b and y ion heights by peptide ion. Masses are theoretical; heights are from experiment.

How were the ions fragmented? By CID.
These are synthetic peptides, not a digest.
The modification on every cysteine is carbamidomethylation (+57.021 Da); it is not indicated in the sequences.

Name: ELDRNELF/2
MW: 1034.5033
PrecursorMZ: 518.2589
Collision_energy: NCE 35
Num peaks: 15
166.0863 73 y1
243.1339 3 b2
279.1703 15 y2
314.6561 2 b5++
339.6821 11 y5++
358.1609 2 b3
379.1774 5 b6++
397.1956 1 y6++
408.2129 3 y3
435.7194 100 b7++
628.3049 2 b5
678.3569 1 y5
757.3475 19 b6
793.3839 7 y6
870.4316 54 b7

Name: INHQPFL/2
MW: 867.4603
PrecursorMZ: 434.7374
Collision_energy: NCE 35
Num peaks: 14
132.1019 9 y1
228.1343 1 b2
279.1703 8 y2
295.6559 3 b5++
365.1932 4 b3
369.1901 100 b6++
376.2231 14 y3
378.1954 29 y6++
493.2518 16 b4
504.2816 2 y4
590.3045 6 b5
641.3406 3 y5
737.3729 42 b6
755.3835 8 y6

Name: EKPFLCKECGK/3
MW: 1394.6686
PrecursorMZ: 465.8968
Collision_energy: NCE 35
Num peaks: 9
364.1649 2 y3
391.1702 5 y6++
447.7122 3 y7++
493.2075 2 y4
521.2465 5 y8++
569.7728 100 y9++
596.7781 5 b9++
621.3025 2 y5
625.2888 8 b10++

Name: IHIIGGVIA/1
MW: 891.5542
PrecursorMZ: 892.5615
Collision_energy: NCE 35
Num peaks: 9
364.2343 6 b3
477.3184 5 b4
529.3344 3 y6
534.3398 3 b5
591.3613 5 b6
642.4185 3 y7
690.4297 83 b7
779.4774 1 y8
803.5138 100 b8

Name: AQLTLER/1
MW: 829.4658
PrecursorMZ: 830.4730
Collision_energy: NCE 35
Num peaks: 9
304.1616 33 y2
313.1870 43 b3
414.2347 100 b4
417.2456 56 y3
518.2933 51 y4
527.3188 61 b5
631.3774 83 y5
656.3614 84 b6
759.4359 24 y6